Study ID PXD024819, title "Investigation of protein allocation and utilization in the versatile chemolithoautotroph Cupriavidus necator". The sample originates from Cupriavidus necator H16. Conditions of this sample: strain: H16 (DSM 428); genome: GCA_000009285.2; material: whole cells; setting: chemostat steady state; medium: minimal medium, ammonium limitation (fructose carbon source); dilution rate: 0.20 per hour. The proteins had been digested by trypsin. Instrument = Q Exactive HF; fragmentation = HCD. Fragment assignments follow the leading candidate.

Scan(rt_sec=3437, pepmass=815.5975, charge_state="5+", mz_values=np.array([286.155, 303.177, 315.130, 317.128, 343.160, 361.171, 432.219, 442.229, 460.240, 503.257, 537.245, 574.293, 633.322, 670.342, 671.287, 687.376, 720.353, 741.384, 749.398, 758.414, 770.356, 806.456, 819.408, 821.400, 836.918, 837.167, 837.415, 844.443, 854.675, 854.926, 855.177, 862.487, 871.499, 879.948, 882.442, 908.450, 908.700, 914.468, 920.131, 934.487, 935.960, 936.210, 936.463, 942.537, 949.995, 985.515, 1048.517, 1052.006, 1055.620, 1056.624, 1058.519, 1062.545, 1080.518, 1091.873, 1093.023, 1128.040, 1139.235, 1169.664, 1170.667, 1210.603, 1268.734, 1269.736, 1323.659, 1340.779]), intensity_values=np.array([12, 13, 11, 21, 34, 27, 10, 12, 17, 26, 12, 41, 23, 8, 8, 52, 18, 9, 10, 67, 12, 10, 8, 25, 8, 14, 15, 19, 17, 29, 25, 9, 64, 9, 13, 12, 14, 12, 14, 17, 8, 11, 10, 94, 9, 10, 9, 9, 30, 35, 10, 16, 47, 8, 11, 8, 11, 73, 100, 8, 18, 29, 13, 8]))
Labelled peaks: 821.400: y7, 633.322: y5, 317.128: b3, 720.353: y6, 934.487: y8, 1062.545: y9, 882.442: y23+++, 1139.235: y30+++, 1210.603: y32+++, 1091.873: y28+++
Likeliest peptide: MNAQDVAAYLQSHPEFFEEHAELLAAVQLTSPHSHR
Match confidence: strong, 90%
Modifications: none
Elemental formula: C180H269N51O56S
Error: +0.5 ppm
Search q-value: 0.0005
Observed mass: 4072.951 Da
Stretches of unproven order: M1-A3, D5-V6, Y9-H13, P14-V27, P32-R36
Probable second peptide in the scan: STTAVNLALALAAEGAR (2+, m/z 814.95): 303.177: y3, 361.171: b4, 432.219: y4, 460.240: b5, 503.257: y5, 574.293: y6, 687.376: y7, 758.414: y8, 871.499: y9, 942.537: y10, 1055.620: y11, 1169.664: y12, 1268.734: y13